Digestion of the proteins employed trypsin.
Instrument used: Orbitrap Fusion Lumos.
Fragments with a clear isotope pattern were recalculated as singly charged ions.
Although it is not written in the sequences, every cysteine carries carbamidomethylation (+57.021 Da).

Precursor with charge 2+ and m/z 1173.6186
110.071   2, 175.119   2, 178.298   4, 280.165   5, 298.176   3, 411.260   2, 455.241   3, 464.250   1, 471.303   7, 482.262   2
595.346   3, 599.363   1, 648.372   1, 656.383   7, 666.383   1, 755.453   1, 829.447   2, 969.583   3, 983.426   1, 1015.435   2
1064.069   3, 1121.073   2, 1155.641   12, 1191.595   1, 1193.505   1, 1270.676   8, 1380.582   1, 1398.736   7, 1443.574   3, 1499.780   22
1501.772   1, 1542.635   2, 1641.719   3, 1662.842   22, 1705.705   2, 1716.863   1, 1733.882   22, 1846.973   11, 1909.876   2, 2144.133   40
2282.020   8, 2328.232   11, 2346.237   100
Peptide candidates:
1) TTPSIIAYTQDGETLVGQPAKR (confidence 0.99)
Elemental formula: C102H168N28O35 | Theoretical neutral mass: 2345.2227 Da | Precursor mass error: -0.0 ppm | Explained intensity: 84% | Backbone bonds with an ion: 14 of 21 | Precursor neutral mass: 2345.223 Da | Order not fixed by the main ion series: P3-I5, G12-E13, T14-L15, P19-K21
Fragment assignments: [(175.119, "y1"), (280.165, "internal PSI-H2O"), (298.176, "internal PSI"), (411.260, "internal PSII"), (471.303, "y4"), (482.262, "b5-H2O"), (595.346, "b6-H2O"), (599.363, "y5"), (656.383, "y6"), (666.383, "b7-H2O"), (755.453, "y7"), (829.447, "b8-H2O"), (969.583, "y9"), (1155.641, "y11"), (1191.595, "b11"), (1270.676, "y12"), (1398.736, "y13"), (1499.780, "y14"), (1662.842, "y15"), (1716.863, "y16-NH3"), (1733.882, "y16"), (1846.973, "y17"), (2144.133, "y20"), (2346.237, "parent")]